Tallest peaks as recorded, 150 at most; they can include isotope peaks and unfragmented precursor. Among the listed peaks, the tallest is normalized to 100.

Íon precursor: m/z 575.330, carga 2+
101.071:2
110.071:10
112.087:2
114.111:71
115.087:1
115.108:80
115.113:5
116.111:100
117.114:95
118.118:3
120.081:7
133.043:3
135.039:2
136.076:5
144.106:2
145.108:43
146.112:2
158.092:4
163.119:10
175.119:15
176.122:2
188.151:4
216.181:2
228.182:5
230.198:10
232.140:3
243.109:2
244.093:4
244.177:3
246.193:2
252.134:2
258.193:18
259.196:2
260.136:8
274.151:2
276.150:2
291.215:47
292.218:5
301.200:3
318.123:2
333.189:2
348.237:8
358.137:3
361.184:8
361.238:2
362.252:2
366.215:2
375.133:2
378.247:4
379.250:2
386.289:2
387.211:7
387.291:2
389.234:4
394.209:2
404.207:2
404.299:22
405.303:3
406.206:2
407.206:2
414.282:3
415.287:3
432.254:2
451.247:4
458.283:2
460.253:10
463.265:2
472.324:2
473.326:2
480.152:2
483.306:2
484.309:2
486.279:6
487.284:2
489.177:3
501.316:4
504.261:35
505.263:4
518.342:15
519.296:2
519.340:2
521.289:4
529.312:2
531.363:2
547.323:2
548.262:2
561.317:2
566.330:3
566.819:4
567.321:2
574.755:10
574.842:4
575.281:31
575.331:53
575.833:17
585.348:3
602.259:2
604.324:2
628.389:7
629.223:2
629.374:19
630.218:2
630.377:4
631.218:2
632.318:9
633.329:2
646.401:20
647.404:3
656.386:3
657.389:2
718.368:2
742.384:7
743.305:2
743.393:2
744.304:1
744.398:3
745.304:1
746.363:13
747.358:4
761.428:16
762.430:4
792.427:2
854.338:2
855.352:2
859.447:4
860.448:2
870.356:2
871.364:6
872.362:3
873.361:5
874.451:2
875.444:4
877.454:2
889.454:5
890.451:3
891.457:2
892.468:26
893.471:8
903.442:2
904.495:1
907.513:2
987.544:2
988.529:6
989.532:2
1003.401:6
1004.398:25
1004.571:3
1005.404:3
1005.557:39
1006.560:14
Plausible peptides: {"(itraq4)-LMDQNLK(itraq4)": "99%"}
Modifications: an iTRAQ 4-plex tag on the N-terminus and an iTRAQ 4-plex tag on K7; Intensity explained: 66%; Observed mass: 1148.645 Da; Order not fixed by the main ion series: none
Ions assigned: [(101.07, "Q immonium"), (114.11, "reporter ion"), (115.11, "reporter ion"), (115.11, "reporter ion"), (116.11, "reporter ion"), (117.11, "reporter ion"), (118.12, "reporter ion M+1"), (145.11, "tag ion"), (146.11, "tag ion M+1"), (230.20, "a(1)"), (243.11, "int. QN"), (244.09, "int. DQ"), (258.19, "b(1)"), (259.20, "b(1) M+1"), (291.22, "y(1)"), (292.22, "y(1) M+1"), (358.14, "int. DQN"), (361.24, "a(2)"), (375.13, "int. MDQ"), (386.29, "y(2)-H2O"), (389.23, "b(2)"), (404.30, "y(2)"), (405.30, "y(2) M+1"), (489.18, "int. MDQN"), (501.32, "y(3)-NH3"), (504.26, "b(3)"), (505.26, "b(3) M+1"), (518.34, "y(3)"), (566.33, "p-H2O(2+)"), (566.82, "p-NH3(2+)"), (567.32, "p-NH3(2+) M+1"), (575.33, "p(2+)"), (575.83, "p(2+) M+1"), (604.32, "a(4)"), (628.39, "y(4)-H2O"), (629.37, "y(4)-NH3"), (630.38, "y(4)-NH3 M+1"), (632.32, "b(4)"), (646.40, "y(4)"), (647.40, "y(4) M+1"), (718.37, "a(5)"), (744.40, "y(5)-NH3"), (746.36, "b(5)"), (761.43, "y(5)"), (762.43, "y(5) M+1"), (859.45, "b(6)"), (860.45, "b(6) M+1"), (874.45, "y(6)-H2O"), (875.44, "y(6)-NH3"), (892.47, "y(6)"), (893.47, "y(6) M+1")]

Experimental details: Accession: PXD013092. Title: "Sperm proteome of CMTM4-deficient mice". The sample derives from Mus musculus. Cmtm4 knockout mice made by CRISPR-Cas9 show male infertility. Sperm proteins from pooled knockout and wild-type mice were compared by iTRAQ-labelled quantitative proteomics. Digested with trypsin. For these measurements the instrument was Q Exactive.